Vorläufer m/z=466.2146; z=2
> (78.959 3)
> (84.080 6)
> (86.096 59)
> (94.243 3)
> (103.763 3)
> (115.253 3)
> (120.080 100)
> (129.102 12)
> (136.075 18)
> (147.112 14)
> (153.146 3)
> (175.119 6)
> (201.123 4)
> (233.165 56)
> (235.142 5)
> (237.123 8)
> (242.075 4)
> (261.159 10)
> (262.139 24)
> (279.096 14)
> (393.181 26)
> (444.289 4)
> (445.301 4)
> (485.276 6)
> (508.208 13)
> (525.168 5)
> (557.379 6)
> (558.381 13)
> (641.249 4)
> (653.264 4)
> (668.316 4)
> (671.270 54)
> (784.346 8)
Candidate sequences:
1. FIYDMDK, near certain, 99%
Modified residues: none | Chemical formula: C43H62N8O13S | Calculated mass: 930.4157 Da | Precursor mass error: -1.1 ppm | Explained intensity: 83% | Bonds covered: 6 of 6 | Measured neutral mass: 930.415 Da
Fragment matches:
147.112	y1
262.139	y2
393.181	y3
508.208	y4
671.270	y5
784.346	y6
261.159	b2
129.102	y1-H2O
653.264	y5-H2O
233.165	a2
279.096	YD internal
525.168	YDMD internal
84.080	Imm-K-NH3
86.096	Imm-L/I
120.080	Imm-F
136.075	Imm-Y

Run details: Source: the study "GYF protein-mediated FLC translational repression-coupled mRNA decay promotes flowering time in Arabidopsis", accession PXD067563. The sample was prepared from Arabidopsis thaliana. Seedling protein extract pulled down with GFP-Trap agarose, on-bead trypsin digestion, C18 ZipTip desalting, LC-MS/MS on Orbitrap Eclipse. Conditions of this sample: material: seedlings; time: 1 week old; genotype: wild type; treatment: GFP-Trap pull-down; extract: GFP-Trap immunoprecipitate, on-bead digest. Enzyme: trypsin. The fragmentation method was HCD, and the measurements were made on Orbitrap Eclipse.